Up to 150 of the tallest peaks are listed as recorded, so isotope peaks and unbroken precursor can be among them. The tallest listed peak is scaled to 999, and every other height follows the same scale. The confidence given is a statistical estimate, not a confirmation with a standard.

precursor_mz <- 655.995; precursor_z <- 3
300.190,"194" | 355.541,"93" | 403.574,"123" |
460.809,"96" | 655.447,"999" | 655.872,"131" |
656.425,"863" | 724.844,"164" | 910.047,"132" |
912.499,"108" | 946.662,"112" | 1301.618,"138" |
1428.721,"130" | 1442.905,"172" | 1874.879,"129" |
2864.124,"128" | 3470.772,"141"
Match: SLVAFFDGGNDIHLFEGK (about even, 60%); else something else (about even, 40%)
Precursor neutral mass: 1964.963 Da
Peak annotations: 1301.618 y12+, 724.844 y13++, 300.190 b3+

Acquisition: The biological source of the sample is Nitrososphaera viennensis EN76. Experimental condition: strain: EN76; material: cells; treatment: copper limitation (TETA chelator); time: 13 days; extract: TRIzol protein extract. The sample was digested using trypsin. Acquisition instrument: Q Exactive Plus. Fragment m/z values are singly charged equivalents where a charge could be assigned, and as recorded otherwise.